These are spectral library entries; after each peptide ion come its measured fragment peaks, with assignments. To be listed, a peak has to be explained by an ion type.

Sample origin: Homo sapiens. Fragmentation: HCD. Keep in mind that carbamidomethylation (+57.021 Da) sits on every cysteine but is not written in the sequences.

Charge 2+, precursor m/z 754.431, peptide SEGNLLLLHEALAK
110.0719; 1534 imm. H / 129.1026; 4373 y1-H2O / 130.0869; 3126 y1-NH3 / 147.1134; 4053 y1 / 189.0864; 804 a2 / 201.1241; 1172 y2-NH3 / 217.0829; 4516 b2 / 218.1508; 1854 y2 / 227.1759; 696 int. LL / 228.1330; 1053 int. NL
371.1210; 950 b4-NH3 / 388.1464; 3322 b4 / 402.2699; 946 y4 / 473.2346; 1373 a5 / 484.2039; 1488 b5-NH3 / 501.2317; 3474 b5 / 597.2896; 1063 b6-NH3 / 614.3162; 964 b6 / 646.3916; 1556 y12^2 / 668.3755; 5132 y6
781.4606; 6896 y7 / 894.5414; 9999 y8 / 1007.6272; 7513 y9 / 1120.7113; 1820 y10
Estimated probability: 0.99

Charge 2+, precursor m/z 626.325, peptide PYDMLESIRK
112.0872; 865 imm. R-NH3 / 129.1022; 2566 y1-H2O / 130.0867; 1230 y1-NH3 / 136.0758; 2966 imm. Y / 147.1128; 1930 y1 / 233.1286; 9999 a2 / 261.1245; 1250 b2 / 376.1505; 6210 b3 / 486.3028; 502 y4-NH3 / 503.3297; 2671 y4
507.1935; 1316 b4 / 577.7997; 951 y9^2 / 632.3724; 2793 y5 / 745.4569; 2859 y6 / 876.4996; 3667 y7 / 974.5038; 614 y8-NH3 / 991.5233; 7836 y8 / 1154.5892; 6240 y9
Estimated probability: 0.99